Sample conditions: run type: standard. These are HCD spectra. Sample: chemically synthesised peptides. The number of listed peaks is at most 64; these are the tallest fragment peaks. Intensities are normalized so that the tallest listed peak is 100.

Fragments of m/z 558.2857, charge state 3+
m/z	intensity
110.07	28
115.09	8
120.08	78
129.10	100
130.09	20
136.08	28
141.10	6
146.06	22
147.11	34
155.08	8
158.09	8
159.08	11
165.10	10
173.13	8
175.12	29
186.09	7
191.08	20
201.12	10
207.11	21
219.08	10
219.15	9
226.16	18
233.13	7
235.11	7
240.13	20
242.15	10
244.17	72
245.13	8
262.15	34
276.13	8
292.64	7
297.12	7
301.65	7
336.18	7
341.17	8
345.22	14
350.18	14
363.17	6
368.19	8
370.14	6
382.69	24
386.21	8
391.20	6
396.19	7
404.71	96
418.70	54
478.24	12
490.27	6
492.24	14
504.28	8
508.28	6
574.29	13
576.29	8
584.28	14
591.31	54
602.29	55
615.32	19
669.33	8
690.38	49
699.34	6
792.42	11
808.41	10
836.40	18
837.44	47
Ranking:
* TGARESPHFVSLESR (99%)
Calculated monoisotopic mass: 1671.8329 Da
Precursor mass error: +1.4 ppm
Explained intensity: 47%
Annotated peaks: y1+ = 175.12, y2+ = 262.15, y3+ = 391.20, y4+ = 504.28, y5+ = 591.31, y6+ = 690.38, y7+ = 837.44, b2+ = 159.08, b6+ = 602.29, b6++ = 301.65, b7+ = 699.34, b7++ = 350.18, b8+ = 836.40, b8++ = 418.70, b9++ = 492.24, y1-NH3+ = 158.09, y2-NH3+ = 245.13, y5-NH3+ = 574.29, b6-H2O+ = 584.28, b6-H2O++ = 292.64, b7-H2O++ = 341.17, b11-H2O++ = 576.29, a8+ = 808.41, internal SL-CO = 173.13, internal SL = 201.12, imm(H) = 110.07, imm(F) = 120.08